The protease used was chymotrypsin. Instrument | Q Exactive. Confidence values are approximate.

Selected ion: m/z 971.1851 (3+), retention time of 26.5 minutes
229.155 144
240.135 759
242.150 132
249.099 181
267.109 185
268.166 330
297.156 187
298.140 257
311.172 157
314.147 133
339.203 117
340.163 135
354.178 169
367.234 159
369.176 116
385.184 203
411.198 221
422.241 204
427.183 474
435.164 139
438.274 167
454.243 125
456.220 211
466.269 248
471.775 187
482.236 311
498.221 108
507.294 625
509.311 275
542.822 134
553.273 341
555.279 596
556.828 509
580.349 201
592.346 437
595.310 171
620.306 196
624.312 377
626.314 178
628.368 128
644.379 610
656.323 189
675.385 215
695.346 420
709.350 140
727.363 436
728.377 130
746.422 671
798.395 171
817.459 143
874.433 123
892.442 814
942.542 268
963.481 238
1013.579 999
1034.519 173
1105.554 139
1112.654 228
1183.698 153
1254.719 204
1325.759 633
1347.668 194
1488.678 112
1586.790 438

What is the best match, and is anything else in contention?
KFGVTAAAPVAVAAAPAAGGGAAAAPAEEKTAF
ID confidence: 99%

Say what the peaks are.
1013.579 → b11
892.442 → y8
240.135 → int(AAP)
746.422 → b8
1325.759 → b15
507.294 → b11 2+
555.279 → int(PAEEK)
556.828 → b12 2+
427.183 → int(PAEE)
1586.790 → y18
592.346 → b13 2+
268.166 → int(APV)
509.311 → int(PVAVAA)
942.542 → b10
298.140 → int(PAE)
466.269 → y4
963.481 → y9
1112.654 → b12
411.198 → int(PAAGGG)
675.385 → b7
422.241 → b9 2+
1254.719 → b14
1347.668 → y15
656.323 → int(PAEEKT)
297.156 → int(PAAG)
471.775 → b10 2+
1034.519 → y10
595.310 → y5
354.178 → int(PAAGG)
438.274 → int(PVAVA)
367.234 → int(PVAV)
311.172 → int(AAAP)
1105.554 → y11
242.150 → int(AVA)
874.433 → y8-H2O
339.203 → int(AAPV)
369.176 → int(APAE)

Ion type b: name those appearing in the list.
b7, b8, b9, b10, b11, b12, b13, b14 and b15.

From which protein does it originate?
Multifunctional fusion protein (rplJL, A0A0K2G9H7), residues 213 to 245.

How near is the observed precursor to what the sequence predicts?
Error in ppm: +3.3 (calculated m/z 971.1819).